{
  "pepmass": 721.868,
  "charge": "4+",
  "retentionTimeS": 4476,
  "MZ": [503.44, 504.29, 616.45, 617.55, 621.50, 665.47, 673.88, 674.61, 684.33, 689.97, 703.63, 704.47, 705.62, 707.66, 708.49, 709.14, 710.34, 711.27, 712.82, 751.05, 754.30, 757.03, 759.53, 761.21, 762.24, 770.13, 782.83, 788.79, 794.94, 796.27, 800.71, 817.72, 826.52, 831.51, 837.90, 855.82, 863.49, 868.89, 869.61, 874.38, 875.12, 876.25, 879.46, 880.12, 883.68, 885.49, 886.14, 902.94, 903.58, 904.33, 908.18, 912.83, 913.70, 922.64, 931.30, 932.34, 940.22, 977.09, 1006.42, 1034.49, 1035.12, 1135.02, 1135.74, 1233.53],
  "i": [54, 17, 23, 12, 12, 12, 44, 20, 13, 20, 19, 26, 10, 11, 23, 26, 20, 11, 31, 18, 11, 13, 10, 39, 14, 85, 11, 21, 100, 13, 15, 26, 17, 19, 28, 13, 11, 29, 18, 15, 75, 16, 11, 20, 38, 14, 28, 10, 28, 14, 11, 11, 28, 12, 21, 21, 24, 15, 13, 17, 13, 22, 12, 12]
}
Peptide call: VYLQSGNLMLNITDKDFDSNLENLK, probability 0.99
Mods: none; Intensity explained: 33%; Bond coverage: 10 of 24; Protein match: Prohibitin (A0A8W8K2D6); Protein positions: 41-65; Species: Magallana gigas; Precursor neutral mass: 2883.443 Da; Residues the ladder does not order: V1-Y2, L3-M9, T13-D16, S19-N20, E22-K25
Fragment assignments: 503.44 [y4], 616.45 [y5], 617.55 [y5+i], 673.88 [b12(2+)], 770.13 [y13(2+)], 826.52 [y14(2+)], 875.12 [y23(3+)], 883.68 [y15(2+)], 903.58 [b16(2+)], 940.22 [y16(2+)], 977.09 [b17(2+)], 1006.42 [b9], 1034.49 [b18(2+)], 1135.02 [b20(2+)]

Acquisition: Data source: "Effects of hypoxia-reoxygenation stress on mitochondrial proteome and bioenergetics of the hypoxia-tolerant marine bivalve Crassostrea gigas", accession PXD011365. Biological source: Magallana gigas. Proteolytic enzyme: trypsin. Spectra were acquired by CID fragmentation. Fragment m/z values are accurate only to about 0.5.